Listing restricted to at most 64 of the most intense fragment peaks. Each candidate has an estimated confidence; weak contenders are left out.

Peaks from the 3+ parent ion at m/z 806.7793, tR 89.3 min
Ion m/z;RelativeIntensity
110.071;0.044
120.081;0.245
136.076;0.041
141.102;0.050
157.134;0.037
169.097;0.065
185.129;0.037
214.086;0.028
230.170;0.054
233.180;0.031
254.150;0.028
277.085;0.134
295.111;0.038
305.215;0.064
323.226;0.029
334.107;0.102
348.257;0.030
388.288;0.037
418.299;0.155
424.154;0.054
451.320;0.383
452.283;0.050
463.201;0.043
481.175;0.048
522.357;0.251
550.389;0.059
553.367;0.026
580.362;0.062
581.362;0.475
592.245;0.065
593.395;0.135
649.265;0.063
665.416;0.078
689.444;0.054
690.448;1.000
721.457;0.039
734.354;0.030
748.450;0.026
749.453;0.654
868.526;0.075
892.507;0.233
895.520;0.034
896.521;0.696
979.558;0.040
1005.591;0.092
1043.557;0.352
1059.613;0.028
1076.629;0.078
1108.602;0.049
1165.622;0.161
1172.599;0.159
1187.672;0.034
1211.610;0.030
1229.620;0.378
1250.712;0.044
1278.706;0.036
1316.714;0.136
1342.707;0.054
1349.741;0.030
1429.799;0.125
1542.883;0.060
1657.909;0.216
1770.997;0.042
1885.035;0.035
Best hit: (+304.21)-LYPAFM(+15.99)EGIALSDPAAK(+304.21) - 99%
PTMs: a TMTpro tag on the N-terminus, oxidation on M6 and a TMTpro tag on K17 | Chemical formula: C99[13C]14H178N20[15N]4O31S | Calculated monoisotopic mass: 2417.3162 Da | Matched intensity: 83% | Backbone bonds with an ion: 14 of 16 | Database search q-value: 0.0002 | Species: Rattus norvegicus | Order taken from the database: P3-A4, S12-D13
Identified fragments:
120.081 Imm-F
136.076 Imm-Y
141.102 PA-CO internal
157.134 IA-CO internal
169.097 PA internal
185.129 IA internal
277.085 M(+15.99)E internal
295.111 FM(+15.99) internal
305.215 whole tag
334.107 M(+15.99)EG internal
418.299 b1
424.154 FM(+15.99)E internal
451.320 y1
463.201 PAFM(+15.99) internal
481.175 FM(+15.99)EG internal
522.357 y2
553.367 a2
581.362 b2
592.245 PAFM(+15.99)E internal
593.395 y3
649.265 PAFM(+15.99)EG internal
690.448 y4
721.457 a4
749.453 b4
868.526 a5
892.507 y6
896.521 b5
979.558 b6-CH4SO
1005.591 y7
1043.557 b6
1076.629 y8
1108.602 b7-CH4SO
1165.622 b8-CH4SO
1172.599 b7
1211.610 b8-H2O
1229.620 b8
1278.706 b9-CH4SO
1342.707 b9
1349.741 b10-CH4SO

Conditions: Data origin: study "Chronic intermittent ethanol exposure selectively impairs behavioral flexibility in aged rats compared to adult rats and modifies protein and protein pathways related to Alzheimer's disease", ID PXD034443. Sample source (organism): Rattus norvegicus. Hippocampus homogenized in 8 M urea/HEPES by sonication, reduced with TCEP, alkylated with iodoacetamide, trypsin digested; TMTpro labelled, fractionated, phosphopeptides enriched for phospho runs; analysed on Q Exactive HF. The sample: material: hippocampus; time: aged (70 weeks old at start); tmt mix: ethanol gavage and water gavage rats; fraction: 8. Enzymatic digestion was performed using trypsin. Acquisition instrument: Q Exactive HF.